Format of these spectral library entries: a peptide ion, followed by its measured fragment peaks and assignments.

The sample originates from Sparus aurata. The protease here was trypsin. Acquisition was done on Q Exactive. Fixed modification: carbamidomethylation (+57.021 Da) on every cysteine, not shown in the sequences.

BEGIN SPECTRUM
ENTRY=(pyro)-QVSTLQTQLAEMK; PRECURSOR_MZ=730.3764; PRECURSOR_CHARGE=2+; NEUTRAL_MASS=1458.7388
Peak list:
- 101.071 (19) "imm(Q)"
- 102.055 (19) "imm(E)"
- 110.071 (19)
- 115.086 (26)
- 120.080 (27)
- 129.102 (53) "y1-H2O"
- 130.086 (24) "y1-NH3"
- 131.117 (39)
- 136.075 (41)
- 143.081 (50)
- 147.112 (56) "y1"
- 153.065 (20)
- 171.075 (23)
- 173.128 (28)
- 183.112 (21) "a2"
- 187.143 (20) "int TL-CO"
- 201.122 (31)
- 215.138 (21) "int TL"
- 225.122 (22)
- 227.101 (24)
- 242.148 (59) "int LQ"
- 243.133 (21)
- 245.163 (31)
- 278.152 (39) "y2"
- 363.164 (67)
- 371.190 (20) "a4"
- 381.174 (100) "b4-H2O"
- 389.183 (20) "y3-H2O"
- 397.206 (29)
- 399.186 (32) "b4"
- 407.193 (23) "y3"
- 478.230 (33) "y4"
- 494.258 (25) "b5-H2O"
- 591.313 (25) "y5"
- 820.418 (63) "y7"
- 918.510 (20)
- 931.449 (35) "y8-NH3"
- 948.477 (52) "y8"
- 954.454 (19)
- 1217.657 (23)
END SPECTRUM
Certainty: very high, 99%

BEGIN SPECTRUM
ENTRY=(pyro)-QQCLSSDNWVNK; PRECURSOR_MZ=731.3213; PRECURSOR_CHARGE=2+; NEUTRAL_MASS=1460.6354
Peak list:
- 101.071 (26) "imm(Q)"
- 120.081 (30)
- 129.065 (18)
- 129.102 (43) "y1-H2O"
- 130.086 (22) "y1-NH3"
- 133.043 (64) "imm(C(cam))"
- 136.075 (36)
- 147.112 (35) "y1"
- 155.081 (19)
- 175.118 (28)
- 185.091 (14)
- 202.081 (16)
- 226.118 (31)
- 240.097 (26) "b2"
- 242.149 (32)
- 246.126 (18)
- 261.155 (44) "y2"
- 297.155 (22)
- 309.118 (33)
- 315.165 (40)
- 339.201 (22)
- 360.222 (25) "y3"
- 372.132 (21) "a3"
- 372.165 (14)
- 400.127 (100) "b3"
- 422.201 (13)
- 696.363 (14)
- 736.300 (22)
- 812.343 (16)
- 850.442 (17)
- 862.399 (22) "y7"
- 925.424 (14)
- 949.432 (54) "y8"
- 961.456 (15)
- 977.442 (15)
- 985.493 (15)
- 1032.491 (41)
- 1034.515 (23)
- 1111.570 (30)
- 1145.576 (19)
END SPECTRUM
Certainty: high, 90%

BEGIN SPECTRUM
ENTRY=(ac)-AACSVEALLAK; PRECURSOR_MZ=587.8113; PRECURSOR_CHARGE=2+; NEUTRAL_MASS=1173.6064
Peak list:
- 84.045 (11) "imm(E-H2O)"
- 84.081 (18) "imm(K-NH3)"
- 86.097 (100) "imm(L/I)"
- 89.071 (7)
- 101.071 (7)
- 102.055 (9) "imm(E)"
- 104.053 (5)
- 110.071 (19)
- 120.080 (25)
- 129.102 (20) "y1-H2O"
- 130.086 (13) "y1-NH3"
- 133.042 (14) "imm(C(cam))"
- 136.075 (21)
- 143.117 (7)
- 147.112 (18) "y1"
- 159.091 (5)
- 169.133 (5)
- 173.128 (10)
- 175.118 (11)
- 183.112 (4)
- 185.091 (10) "b2"
- 185.164 (12)
- 197.128 (5)
- 199.179 (5)
- 201.122 (13) "y2-NH3"
- 202.118 (6)
- 213.086 (12)
- 215.138 (5)
- 218.149 (9) "y2"
- 221.127 (9)
- 229.117 (5) "int VE"
- 235.117 (4)
- 249.122 (9)
- 254.112 (4)
- 331.232 (7) "y3"
- 515.352 (4) "y5"
- 644.394 (8) "y6"
- 700.353 (5)
- 743.466 (6) "y7"
- 830.494 (13) "y8"
END SPECTRUM
Certainty: very high, 99%

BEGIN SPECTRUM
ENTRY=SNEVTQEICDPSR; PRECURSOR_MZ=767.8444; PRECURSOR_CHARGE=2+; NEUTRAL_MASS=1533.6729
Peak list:
- 109.230 (25)
- 109.283 (23)
- 110.497 (29)
- 142.123 (23)
- 193.258 (27)
- 196.439 (30)
- 202.082 (62) "b2"
- 205.417 (24)
- 220.961 (25)
- 225.527 (26)
- 228.299 (27)
- 256.913 (23)
- 331.124 (100) "b3"
- 346.737 (28)
- 359.202 (81) "y3"
- 425.534 (24)
- 442.009 (28)
- 474.229 (27) "y4"
- 484.001 (23)
- 570.819 (22)
- 608.154 (29)
- 680.571 (24)
- 681.269 (29)
- 691.887 (28)
- 693.606 (27)
- 747.828 (26)
- 785.769 (37)
- 786.324 (28)
- 825.517 (31)
- 876.384 (50) "y7"
- 1105.484 (70) "y9"
END SPECTRUM
Certainty: very high, 99%